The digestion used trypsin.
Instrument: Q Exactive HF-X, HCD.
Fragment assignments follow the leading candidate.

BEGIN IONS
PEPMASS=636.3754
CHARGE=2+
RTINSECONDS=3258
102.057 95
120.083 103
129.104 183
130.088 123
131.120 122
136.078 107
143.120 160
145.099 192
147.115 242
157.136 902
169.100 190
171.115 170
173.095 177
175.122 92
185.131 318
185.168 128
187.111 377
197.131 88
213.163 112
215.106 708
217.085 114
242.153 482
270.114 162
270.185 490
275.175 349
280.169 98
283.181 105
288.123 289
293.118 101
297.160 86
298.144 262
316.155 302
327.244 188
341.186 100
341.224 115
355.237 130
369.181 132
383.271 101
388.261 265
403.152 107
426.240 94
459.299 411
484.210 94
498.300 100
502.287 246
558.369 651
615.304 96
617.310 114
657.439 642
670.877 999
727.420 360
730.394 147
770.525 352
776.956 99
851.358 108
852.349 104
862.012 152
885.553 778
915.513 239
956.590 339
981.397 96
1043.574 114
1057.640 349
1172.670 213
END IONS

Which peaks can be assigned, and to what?
129.104 [y1-H2O+], 130.088 [y1-NH3+], 143.120 [VA-CO internal], 145.099 [TA-CO internal], 147.115 [y1+], 171.115 [VA internal], 173.095 [TA internal], 185.168 [LV-CO internal], 187.111 [a2+], 213.163 [LV internal], 215.106 [b2+], 217.085 [DT internal], 270.114 [DTA-H2O internal], 270.185 [VVA internal], 275.175 [y3+], 288.123 [DTA internal], 298.144 [b3-H2O+], 316.155 [b3+], 341.224 [VALG internal], 369.181 [b4-H2O+], 383.271 [LVVA internal], 388.261 [y4+], 403.152 [DTAD internal], 459.299 [y5+], 484.210 [b5-H2O+], 558.369 [y6+], 615.304 [b6+], 657.439 [y7+], 770.525 [y8+], 885.553 [y9+], 956.590 [y10+], 1057.640 [y11+], 1172.670 [y12+]

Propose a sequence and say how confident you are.
1. VDTADLVVALGAK (99%)
Likely co-fragmented peptide: AIGLVLPSLQGKLDGAAQR [z=3] - 175.122 [y1+], 185.131 [b2+], 242.153 [b3+], 355.237 [b4+], 617.310 [y6+], 730.394 [y7+], 915.513 [y9+], 1043.574 [y10+]